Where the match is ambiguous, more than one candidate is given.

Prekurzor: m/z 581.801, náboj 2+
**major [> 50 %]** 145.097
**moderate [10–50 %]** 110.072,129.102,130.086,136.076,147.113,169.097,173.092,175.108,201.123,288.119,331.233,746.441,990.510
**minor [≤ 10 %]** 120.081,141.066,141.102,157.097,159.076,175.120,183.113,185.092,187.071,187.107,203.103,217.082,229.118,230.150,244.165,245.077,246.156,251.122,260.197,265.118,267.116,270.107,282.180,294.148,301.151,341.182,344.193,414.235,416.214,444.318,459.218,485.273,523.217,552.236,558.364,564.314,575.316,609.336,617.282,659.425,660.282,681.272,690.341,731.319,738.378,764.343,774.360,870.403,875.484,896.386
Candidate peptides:
1. TADESTNLALK | 99%
Molecular formula: C48H83N13O20
Calculated monoisotopic mass: 1161.5877 Da
Intensity explained: 53%
Backbone bonds with an ion: 8 of 10
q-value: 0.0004
Precursor neutral mass: 1161.587 Da
Order not fixed by the main ion series: T1-A2, S5-T6
Fragment annotation:
y1-H2O	129.102
y1-NH3	130.086
a2	145.097
y1	147.113
internal AD-CO	159.076
b2	173.092
internal AD	187.071
internal ES	217.082
internal DE	245.077
y2	260.197
b3-H2O	270.107
b3	288.119
y3	331.233
internal STNL	416.214
y4	444.318
y5	558.364
y7	746.441
y8	875.484
y9	990.510

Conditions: Species listed for the study: Spodoptera frugiperda and Trichoplusia ni. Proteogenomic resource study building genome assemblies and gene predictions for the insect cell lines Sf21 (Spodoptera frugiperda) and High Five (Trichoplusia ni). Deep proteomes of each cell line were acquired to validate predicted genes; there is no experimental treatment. Sample details: strain: Sf21; material: cells; extract: tryptic peptides, high pH reversed-phase prefractionated; method: MaxQuant Andromeda peak list, HCD FTMS. Protein cleavage by trypsin. Note that fragments of known charge are reported as if singly charged.